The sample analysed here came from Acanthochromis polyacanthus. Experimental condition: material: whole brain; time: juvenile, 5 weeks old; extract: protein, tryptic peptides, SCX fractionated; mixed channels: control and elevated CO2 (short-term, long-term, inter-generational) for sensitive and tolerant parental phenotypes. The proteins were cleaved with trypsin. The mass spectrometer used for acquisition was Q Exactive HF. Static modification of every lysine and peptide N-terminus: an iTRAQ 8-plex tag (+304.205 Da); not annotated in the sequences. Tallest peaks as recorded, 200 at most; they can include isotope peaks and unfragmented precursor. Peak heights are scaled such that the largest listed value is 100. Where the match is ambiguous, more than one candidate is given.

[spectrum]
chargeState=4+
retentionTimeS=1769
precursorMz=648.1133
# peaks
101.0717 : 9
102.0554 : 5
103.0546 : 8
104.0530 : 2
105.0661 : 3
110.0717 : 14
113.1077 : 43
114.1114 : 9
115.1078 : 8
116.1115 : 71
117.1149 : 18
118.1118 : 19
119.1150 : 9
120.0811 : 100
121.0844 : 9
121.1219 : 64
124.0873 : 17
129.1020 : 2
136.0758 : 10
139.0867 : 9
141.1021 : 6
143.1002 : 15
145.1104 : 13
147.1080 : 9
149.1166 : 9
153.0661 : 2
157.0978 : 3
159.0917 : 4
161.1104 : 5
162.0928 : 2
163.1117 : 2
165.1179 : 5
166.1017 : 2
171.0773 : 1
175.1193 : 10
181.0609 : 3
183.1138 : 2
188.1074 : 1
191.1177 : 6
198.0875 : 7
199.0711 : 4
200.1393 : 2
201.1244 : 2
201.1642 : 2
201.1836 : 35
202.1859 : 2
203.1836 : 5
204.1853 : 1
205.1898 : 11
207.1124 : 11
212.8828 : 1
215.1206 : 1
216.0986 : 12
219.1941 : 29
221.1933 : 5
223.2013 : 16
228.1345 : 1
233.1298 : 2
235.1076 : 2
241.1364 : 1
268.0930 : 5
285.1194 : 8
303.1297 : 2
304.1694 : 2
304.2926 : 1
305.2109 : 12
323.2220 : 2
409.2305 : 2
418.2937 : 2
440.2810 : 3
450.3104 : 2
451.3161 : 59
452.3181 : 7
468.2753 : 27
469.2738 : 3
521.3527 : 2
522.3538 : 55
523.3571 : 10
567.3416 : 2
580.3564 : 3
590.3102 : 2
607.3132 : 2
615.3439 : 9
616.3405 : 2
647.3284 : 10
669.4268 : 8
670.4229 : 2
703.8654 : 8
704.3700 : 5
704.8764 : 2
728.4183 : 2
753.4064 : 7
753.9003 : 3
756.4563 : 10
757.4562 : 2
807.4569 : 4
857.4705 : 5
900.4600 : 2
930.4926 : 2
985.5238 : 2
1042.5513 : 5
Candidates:
- YFIEQGHNIVLSQSFAK (confidence 99%)
PTMs: only the fixed ones | Chemical formula: C106[13C]14H185N29[15N]2O32 | Mass error: +1.1 ppm | Intensity explained: 54% | Bond coverage: 13 of 16 | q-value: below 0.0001 | Source protein: Aspartate aminotransferase (A0A3Q1GDW7) | Species: Acanthochromis polyacanthus | Measured neutral mass: 2588.424 Da | Order taken from the database: N8-I9, L11-Q13
Ion assignments: y1 (451.3161); y2 (522.3538); y3 (669.4268); y4 (756.4563); b1 (468.2753); b2 (615.3439); b3 (728.4183); b4 (857.4705); b5 (985.5238); b6 (1042.5513); b7++ (590.3102); b9++ (703.8654); b10++ (753.4064); a1 (440.2810); int SQS-H2O (285.1194); int SQS (303.1297); Imm-Q (101.0717); Imm-E (102.0554); Imm-H (110.0717); Imm-Y (136.0758); tag ion (305.2109); reporter (113.1077); reporter (114.1114); reporter (115.1078); reporter (116.1115); reporter (117.1149); reporter (118.1118); reporter (119.1150); reporter (121.1219); y1 iso1 (452.3181); y2 iso1 (523.3571); b9++ iso1 (704.3700); b9++ iso2 (704.8764); y4 iso1 (757.4562)